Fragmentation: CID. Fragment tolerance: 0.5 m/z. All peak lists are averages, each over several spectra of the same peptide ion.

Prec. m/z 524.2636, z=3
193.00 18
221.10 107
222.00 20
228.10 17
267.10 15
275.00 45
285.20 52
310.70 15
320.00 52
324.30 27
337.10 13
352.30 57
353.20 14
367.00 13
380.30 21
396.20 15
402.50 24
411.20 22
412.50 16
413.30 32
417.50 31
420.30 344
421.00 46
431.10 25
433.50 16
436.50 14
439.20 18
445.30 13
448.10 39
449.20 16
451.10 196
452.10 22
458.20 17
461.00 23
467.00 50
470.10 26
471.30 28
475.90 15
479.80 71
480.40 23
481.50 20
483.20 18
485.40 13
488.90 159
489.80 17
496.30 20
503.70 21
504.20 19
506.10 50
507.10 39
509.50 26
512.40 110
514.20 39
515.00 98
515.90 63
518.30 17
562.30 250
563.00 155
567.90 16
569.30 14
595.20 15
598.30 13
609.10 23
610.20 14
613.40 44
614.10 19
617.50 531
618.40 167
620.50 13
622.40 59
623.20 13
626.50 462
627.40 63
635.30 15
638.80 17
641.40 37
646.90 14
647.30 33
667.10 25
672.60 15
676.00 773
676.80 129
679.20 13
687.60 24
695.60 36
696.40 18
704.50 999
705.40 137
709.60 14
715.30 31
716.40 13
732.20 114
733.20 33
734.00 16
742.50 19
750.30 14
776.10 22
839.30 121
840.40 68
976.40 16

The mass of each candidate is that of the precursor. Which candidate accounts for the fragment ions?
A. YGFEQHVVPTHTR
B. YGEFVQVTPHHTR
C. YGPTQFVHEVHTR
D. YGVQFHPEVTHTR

(D)
Matched b and y fragment ions: 7 for A, 6 for B, 8 for C and 19 for D.

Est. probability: 99%
Fragment assignments: [(221.10, "b2"), (320.00, "b3"), (413.30, "y3"), (420.30, "y7++"), (431.10, "b4-NH3"), (448.10, "b4"), (449.20, "b4 iso1"), (451.10, "y11+++"), (488.90, "y8++"), (514.20, "y4"), (562.30, "y9++"), (613.40, "y5"), (626.50, "y10++"), (676.00, "y11++"), (704.50, "y12++"), (732.20, "b6"), (733.20, "b6 iso1"), (839.30, "y7"), (840.40, "y7 iso1")]